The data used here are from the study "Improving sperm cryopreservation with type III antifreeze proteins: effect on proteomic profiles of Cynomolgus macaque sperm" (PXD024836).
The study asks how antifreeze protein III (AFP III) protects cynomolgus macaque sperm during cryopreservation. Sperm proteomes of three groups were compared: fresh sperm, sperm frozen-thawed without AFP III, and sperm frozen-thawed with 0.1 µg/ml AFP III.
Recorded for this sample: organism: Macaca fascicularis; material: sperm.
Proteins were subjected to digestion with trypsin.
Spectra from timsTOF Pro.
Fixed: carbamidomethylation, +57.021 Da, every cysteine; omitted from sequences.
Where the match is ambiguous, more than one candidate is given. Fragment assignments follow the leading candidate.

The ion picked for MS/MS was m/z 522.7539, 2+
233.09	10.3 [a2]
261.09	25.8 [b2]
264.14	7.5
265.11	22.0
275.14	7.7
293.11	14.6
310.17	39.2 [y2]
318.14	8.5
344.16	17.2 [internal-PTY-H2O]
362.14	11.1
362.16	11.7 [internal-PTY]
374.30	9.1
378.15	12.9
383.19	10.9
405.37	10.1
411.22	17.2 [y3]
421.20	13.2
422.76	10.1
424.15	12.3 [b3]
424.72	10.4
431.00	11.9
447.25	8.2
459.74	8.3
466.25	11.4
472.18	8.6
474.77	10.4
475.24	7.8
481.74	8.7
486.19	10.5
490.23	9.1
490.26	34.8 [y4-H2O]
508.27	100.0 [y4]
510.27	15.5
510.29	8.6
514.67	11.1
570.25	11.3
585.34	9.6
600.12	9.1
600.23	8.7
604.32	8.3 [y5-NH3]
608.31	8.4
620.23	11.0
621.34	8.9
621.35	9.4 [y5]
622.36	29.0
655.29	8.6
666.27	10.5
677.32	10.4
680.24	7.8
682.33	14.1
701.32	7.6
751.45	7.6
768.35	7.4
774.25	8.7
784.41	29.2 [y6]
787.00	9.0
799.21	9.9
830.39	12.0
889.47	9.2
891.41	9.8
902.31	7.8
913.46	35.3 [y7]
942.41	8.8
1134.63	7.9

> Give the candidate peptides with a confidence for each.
{"MEYLPTYK": "firm, 99%"}